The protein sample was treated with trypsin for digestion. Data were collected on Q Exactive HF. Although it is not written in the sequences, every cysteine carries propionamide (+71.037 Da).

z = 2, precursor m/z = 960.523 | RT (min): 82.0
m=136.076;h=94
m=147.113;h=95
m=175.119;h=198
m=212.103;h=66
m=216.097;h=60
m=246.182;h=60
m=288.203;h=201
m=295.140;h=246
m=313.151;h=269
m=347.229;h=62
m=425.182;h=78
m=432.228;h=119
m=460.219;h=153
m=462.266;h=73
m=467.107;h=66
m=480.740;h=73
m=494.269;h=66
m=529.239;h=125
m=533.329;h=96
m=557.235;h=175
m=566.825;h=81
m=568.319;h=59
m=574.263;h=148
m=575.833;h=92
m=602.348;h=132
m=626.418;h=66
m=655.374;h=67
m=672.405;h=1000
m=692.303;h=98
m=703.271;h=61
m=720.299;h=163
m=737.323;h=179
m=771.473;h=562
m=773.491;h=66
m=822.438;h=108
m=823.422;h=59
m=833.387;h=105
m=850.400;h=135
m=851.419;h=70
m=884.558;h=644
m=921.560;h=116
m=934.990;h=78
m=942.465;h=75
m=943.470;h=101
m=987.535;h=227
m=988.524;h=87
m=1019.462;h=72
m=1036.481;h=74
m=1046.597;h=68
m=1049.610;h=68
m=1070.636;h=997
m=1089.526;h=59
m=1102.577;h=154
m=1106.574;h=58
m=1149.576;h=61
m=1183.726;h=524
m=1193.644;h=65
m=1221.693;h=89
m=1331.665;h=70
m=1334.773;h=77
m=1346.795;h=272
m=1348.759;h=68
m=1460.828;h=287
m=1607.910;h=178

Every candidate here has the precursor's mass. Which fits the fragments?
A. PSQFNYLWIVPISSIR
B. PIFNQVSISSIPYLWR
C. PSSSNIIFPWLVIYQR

Best fit: A

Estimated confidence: high
Fragment ions: 175.119 = y1, 288.203 = y2, 462.266 = y4, 672.405 = y6, 771.473 = y7, 884.558 = y8, 1070.636 = y9, 1183.726 = y10, 1346.795 = y11, 1460.828 = y12, 1607.910 = y13, 313.151 = b3, 460.219 = b4, 574.263 = b5, 737.323 = b6, 1036.481 = b8, 1149.576 = b9, 655.374 = y6-NH3, 295.140 = b3-H2O, 557.235 = b5-NH3, 720.299 = b6-NH3, 833.387 = b7-NH3, 1019.462 = b8-NH3, 432.228 = a4, 216.097 = internal-SQ, 425.182 = internal-FNY, 136.076 = Y immonium